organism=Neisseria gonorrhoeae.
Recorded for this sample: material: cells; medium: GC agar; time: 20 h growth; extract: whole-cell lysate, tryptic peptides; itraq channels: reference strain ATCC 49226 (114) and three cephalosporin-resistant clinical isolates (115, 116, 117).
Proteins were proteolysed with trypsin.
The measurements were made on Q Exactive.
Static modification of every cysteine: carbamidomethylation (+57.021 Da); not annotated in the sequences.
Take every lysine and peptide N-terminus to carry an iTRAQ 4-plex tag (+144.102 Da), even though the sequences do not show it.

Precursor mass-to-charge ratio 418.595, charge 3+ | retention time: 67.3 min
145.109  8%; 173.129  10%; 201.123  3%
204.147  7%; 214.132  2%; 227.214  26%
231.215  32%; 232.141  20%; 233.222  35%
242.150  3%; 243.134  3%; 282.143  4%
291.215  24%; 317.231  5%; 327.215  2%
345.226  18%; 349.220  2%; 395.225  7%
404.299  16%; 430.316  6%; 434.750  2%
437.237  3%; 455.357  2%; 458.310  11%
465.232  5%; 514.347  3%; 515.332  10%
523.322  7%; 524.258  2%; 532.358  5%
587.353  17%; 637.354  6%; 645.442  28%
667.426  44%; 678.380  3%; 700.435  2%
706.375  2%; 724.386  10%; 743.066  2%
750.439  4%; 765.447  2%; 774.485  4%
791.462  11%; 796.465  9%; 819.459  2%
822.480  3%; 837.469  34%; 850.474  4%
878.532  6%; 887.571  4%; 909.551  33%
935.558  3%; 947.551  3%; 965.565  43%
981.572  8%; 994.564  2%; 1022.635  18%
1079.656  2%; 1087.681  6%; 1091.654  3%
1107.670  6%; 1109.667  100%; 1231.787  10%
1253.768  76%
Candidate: SILEIQLK and a sodium ion in place of a proton (+21.982 Da), position not fixed by the fragments
Confidence: strong, 90%
Other contenders: n/a
Fragment matches: 145.109 [tag ion] | 204.147 [a1] | 232.141 [b1] | 291.215 [y1] | 317.231 [a2] | 327.215 [b2-H2O] | 345.226 [b2] | 404.299 [y2] | 430.316 [a3] | 458.310 [b3] | 514.347 [y3-H2O] | 515.332 [y3-NH3] | 532.358 [y3] | 645.442 [y4] | 796.465 [y5] | 822.480 [a6] | 850.474 [b6] | 909.551 [y6] | 1022.635 [y7] | 1253.768 [parent]